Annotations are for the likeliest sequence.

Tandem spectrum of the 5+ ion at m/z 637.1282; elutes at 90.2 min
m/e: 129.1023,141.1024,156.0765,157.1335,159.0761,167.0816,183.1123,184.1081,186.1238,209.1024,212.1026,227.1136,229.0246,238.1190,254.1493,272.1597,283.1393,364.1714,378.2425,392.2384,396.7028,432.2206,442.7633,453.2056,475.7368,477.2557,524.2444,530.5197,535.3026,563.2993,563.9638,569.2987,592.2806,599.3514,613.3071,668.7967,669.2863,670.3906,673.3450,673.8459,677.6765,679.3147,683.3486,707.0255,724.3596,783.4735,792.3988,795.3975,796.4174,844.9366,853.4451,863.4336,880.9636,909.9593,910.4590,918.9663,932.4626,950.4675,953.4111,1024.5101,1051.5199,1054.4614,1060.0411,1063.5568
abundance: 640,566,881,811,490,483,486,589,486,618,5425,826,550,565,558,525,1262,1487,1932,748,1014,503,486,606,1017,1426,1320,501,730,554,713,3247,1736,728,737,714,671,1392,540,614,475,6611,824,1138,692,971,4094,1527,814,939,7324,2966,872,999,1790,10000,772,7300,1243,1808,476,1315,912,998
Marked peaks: y(1) +H 156.0765, y(2) +A 227.1136, y(3) +H 364.1714, y(4) +L 477.2557, y(5) +D 592.2806, y(6) +S 679.3147, y(7) +L 792.3988, y(7)++ 396.7028, y(8) +A 863.4336, y(8)++ 432.2206, y(9) +S 950.4675, y(9)++ 475.7368, y(10) +L 1063.5568, y(13)++ +PNA 673.3450, b(1) +[+57.0215]-K 186.1238, b(5) 599.3514, b(6) +A 670.3906, b(7) +L 783.4735, b(7)++ 392.2384, b(8)++ +T 442.7633, b(10)++ +NA 535.3026, b(16)++ 853.4451, b(16)+++ 569.2987, b(17)++ +M 918.9663, b(19)++ +PN 1024.5101, b(19)+++ 683.3486, b(20)++ +A 1060.0411, b(20)+++ 707.0255, y(2)-H2O 209.1024, y(9)-H2O 932.4626, b(16)-NH3++ 844.9366, b(17)-H2O++ 909.9593, b(17)-NH3++ 910.4590, b(20)-NH3++ 1051.5199, internal-SA 159.0761, internal-PN-CO 184.1081, internal-PN 212.1026, internal-ALS-H2O 254.1493, internal-ALS 272.1597, internal-PNA 283.1393, internal-SDLH 453.2056, y(13)++ isotope 673.8459
Best hit: [+57.0215]-KKVADALTNAVAHVDDMPNALSALSDLHAH, probability 50%; alternatively K[+57.0215]KVADALTNAVAHVDDMPNALSALSDLHAH, probability 10%; alternatively KK[+57.0215]VADALTNAVAHVDDMPNALSALSDLHAH, probability 5%
Too few site-determining ions to place the modification firmly.

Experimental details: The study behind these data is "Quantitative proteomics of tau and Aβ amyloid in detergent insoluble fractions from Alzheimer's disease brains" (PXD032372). Species: Homo sapiens. Recorded for this sample: material: frontal cortex; clinical group: Alzheimer's disease. Proteins were digested with Lys-N. Instrument = Orbitrap Eclipse; fragmentation = HCD.